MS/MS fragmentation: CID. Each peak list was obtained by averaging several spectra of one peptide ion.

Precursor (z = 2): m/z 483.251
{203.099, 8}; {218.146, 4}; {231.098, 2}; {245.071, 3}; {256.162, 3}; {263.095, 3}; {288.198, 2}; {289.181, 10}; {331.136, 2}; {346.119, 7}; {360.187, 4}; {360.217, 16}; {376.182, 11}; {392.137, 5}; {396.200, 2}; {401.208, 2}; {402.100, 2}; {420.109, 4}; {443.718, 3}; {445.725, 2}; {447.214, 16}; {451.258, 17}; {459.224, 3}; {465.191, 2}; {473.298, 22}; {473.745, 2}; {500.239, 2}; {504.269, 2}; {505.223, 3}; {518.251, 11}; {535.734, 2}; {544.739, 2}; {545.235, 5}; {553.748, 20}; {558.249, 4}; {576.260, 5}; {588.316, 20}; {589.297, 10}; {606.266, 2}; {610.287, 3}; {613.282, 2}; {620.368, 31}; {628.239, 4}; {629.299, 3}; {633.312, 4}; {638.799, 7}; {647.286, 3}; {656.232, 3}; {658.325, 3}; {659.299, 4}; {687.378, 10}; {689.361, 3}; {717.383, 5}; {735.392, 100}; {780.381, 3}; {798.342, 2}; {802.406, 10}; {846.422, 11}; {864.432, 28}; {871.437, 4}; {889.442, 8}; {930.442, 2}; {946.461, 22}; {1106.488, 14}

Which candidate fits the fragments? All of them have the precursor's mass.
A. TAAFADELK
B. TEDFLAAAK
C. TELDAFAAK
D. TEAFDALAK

Choose B, TEDFLAAAK.

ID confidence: confident
Peak identities: y7 735.392 | y6 620.368 | y8 864.432 | y5 473.298 | y4 360.217 | DFLA internal 447.214 | DFL internal 376.182 | y8-H2O 846.422 | y3 289.181 | a2 203.099 | b3 346.119 | y7-H2O 717.383 | EDF internal 392.137 | y2 218.146 | b6-H2O 659.299 | DF internal 263.095 | ED internal 245.071 | EDFL internal 505.223 | LAA internal 256.162 | b5 606.266